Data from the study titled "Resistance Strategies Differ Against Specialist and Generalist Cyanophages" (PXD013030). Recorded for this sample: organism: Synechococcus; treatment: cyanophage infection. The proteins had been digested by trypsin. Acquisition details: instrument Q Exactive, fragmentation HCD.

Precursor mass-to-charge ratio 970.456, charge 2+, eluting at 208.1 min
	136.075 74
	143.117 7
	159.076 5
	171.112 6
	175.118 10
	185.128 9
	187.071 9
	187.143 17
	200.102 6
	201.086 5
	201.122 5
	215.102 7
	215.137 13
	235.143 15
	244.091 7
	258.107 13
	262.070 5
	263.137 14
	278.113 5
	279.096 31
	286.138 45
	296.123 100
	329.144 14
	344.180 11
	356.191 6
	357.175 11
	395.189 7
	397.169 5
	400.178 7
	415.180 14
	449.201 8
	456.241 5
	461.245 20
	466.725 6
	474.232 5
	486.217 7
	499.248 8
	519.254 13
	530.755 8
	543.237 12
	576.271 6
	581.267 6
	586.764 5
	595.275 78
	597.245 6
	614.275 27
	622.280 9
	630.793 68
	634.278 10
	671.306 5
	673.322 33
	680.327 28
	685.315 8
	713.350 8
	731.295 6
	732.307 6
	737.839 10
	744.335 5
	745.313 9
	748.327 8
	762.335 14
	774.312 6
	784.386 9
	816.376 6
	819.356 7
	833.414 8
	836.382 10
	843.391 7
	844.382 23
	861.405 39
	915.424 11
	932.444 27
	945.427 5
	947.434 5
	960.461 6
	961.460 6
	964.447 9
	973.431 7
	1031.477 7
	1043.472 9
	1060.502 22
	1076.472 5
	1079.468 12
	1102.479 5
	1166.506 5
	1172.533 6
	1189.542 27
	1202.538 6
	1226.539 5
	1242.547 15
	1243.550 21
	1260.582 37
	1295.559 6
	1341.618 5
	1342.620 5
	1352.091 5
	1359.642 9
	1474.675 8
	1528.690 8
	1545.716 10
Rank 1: LAGNYDQVAQEAVDAVYN [very high, 99%]
PTMs: none
Molecular formula: C84H126N22O31
Theoretical neutral mass: 1938.8959 Da
Explained intensity: 57%
Precursor neutral mass: 1938.897 Da
Peptide ends: one end was not made by the enzyme
Fragment annotation:
136.075  immonium Y
143.117  internal VA-CO
159.076  internal DA-CO
171.112  internal VA
185.128  b2
187.071  internal DA
200.102  internal AQ
201.086  internal EA
215.102  internal VD
235.143  internal VY-CO
244.091  internal DQ
258.107  internal QE
263.137  internal VY
278.113  y2-H2O
279.096  y2-NH3
286.138  internal AVD
296.123  y2
329.144  internal AQE
356.191  b4
357.175  internal AVDA
395.189  y3
400.178  internal AQEA
415.180  internal EAVD
449.201  y4-NH3
519.254  b5
634.278  b6
680.327  y6
744.335  b7-H2O
745.313  b7-NH3
762.335  b7
833.414  a8
843.391  b8-H2O
844.382  b8-NH3
861.405  b8
915.424  b9-NH3
932.444  b9
1043.472  b10-NH3
1060.502  b10
1189.542  b11
1243.550  b12-NH3
1260.582  b12
1342.620  b13-NH3
1359.642  b13
1474.675  b14
1528.690  b15-NH3
1545.716  b15